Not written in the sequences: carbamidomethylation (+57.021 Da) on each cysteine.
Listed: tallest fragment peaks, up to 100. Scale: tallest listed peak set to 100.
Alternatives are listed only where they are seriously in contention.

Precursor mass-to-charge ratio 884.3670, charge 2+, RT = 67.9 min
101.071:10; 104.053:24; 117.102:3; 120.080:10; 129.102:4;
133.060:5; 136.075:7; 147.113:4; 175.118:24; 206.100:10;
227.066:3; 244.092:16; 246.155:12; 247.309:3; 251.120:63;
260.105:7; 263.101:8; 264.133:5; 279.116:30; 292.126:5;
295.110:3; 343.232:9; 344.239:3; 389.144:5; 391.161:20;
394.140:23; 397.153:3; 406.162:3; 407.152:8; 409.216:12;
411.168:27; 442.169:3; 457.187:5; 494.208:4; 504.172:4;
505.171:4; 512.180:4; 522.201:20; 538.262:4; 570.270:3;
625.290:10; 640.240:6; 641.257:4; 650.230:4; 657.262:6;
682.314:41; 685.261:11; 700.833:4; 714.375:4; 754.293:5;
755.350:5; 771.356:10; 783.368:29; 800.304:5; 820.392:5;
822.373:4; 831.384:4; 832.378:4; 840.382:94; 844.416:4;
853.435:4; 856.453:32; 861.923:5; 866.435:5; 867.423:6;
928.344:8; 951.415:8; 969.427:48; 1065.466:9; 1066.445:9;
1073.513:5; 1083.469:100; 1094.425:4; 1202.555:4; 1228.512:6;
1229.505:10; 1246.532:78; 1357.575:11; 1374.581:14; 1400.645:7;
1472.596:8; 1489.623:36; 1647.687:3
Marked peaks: 175.118: y1, 246.155: y2, 409.216: y3, 538.262: y4, 625.290: y5, 682.314: y6, 783.368: y7, 840.382: y8, 969.427: y9, 1083.469: y10, 1246.532: y11, 1374.581: y12, 1489.623: y13, 279.116: b2, 394.140: b3, 522.201: b4, 685.261: b5, 928.344: b7, 822.373: y8-H2O, 951.415: y9-H2O, 1065.466: y10-H2O, 1066.445: y10-NH3, 1228.512: y11-H2O, 1229.505: y11-NH3, 1357.575: y12-NH3, 1472.596: y13-NH3, 505.171: b4-NH3, 251.120: a2, 494.208: a4, 244.092: int DQ, 263.101: int FD, 264.133: int QY-CO, 292.126: int QY, 391.161: int FDQ, 407.152: int DQY, 101.071: imm Q, 104.053: imm M, 120.080: imm F, 136.075: imm Y
Match: MFDQYNEGTGSEYAR (confidence 0.99)
Precursor mass error: -0.7 ppm; Share of listed intensity explained: 77%; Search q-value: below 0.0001; Measured neutral mass: 1766.719 Da; Order not shown by the fragments: M1-F2

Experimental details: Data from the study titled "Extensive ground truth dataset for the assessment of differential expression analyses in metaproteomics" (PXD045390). Digestion was done with trypsin. Acquired on Orbitrap Exploris 480 with HCD.